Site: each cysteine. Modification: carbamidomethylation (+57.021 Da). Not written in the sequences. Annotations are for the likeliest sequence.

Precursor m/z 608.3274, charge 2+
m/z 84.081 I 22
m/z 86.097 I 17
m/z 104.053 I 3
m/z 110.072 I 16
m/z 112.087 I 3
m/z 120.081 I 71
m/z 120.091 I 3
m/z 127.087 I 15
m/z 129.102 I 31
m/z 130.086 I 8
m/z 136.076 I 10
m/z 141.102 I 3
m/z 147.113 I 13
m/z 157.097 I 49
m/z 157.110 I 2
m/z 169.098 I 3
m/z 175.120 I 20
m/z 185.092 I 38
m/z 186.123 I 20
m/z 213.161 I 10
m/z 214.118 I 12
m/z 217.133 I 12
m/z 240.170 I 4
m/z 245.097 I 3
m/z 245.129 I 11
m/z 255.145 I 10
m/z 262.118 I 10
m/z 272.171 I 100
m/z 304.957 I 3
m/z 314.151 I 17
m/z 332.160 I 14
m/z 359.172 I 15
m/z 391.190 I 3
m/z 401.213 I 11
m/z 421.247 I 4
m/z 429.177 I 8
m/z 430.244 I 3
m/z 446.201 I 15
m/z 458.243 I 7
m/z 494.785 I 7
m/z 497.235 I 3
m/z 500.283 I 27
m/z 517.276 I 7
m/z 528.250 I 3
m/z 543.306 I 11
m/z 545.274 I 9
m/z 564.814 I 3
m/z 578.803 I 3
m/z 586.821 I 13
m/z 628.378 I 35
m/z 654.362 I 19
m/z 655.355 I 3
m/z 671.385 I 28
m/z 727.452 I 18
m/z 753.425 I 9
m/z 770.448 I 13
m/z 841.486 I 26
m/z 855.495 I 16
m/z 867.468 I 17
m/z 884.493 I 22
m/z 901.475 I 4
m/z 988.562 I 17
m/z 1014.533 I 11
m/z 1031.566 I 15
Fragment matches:
| m/z | ion |
|---|---|
| 175.120 | y1 +R |
| 272.171 | y2 +P |
| 401.213 | y3 +E |
| 500.283 | y4 +V |
| 671.385 | y5 +K(carb) |
| 770.448 | y6 +V |
| 884.493 | y7 +N |
| 1031.566 | y8 +F |
| 564.814 | y9++ +P |
| 185.092 | b2 +SP |
| 332.160 | b3 +F |
| 446.201 | b4 +N |
| 545.274 | b5 +V |
| 157.110 | y1-H2O |
| 255.145 | y2-NH3 |
| 654.362 | y5-NH3 |
| 753.425 | y6-NH3 |
| 867.468 | y7-NH3 |
| 1014.533 | y8-NH3 |
| 314.151 | b3-H2O |
| 429.177 | b4-NH3 |
| 528.250 | b5-NH3 |
| 157.097 | a2 |
| 517.276 | a5 |
| 186.123 | internal NV-CO |
| 214.118 | internal NV |
| 217.133 | internal PF-CO |
| 245.129 | internal PF |
| 262.118 | internal FN |
| 359.172 | internal PFN |
| 458.243 | internal PFNV |
| 112.087 | immonium R-NH3 |
| 120.081 | immonium F |
Peptide call: SPFNVK(carb)VEPR, probability 90%
Error: -0.4 ppm; Intensity explained: 65%; Cleavages seen: 9 of 9; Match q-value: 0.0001; Protein match: Uncharacterized protein (DPMN_118122, A0A9D4JN80); Organism: Dreissena polymorpha

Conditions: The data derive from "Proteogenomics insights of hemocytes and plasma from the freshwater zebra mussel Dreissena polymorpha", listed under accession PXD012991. The sample was prepared from Dreissena polymorpha. Digestion protease: trypsin. The instrument in this experiment was Q Exactive.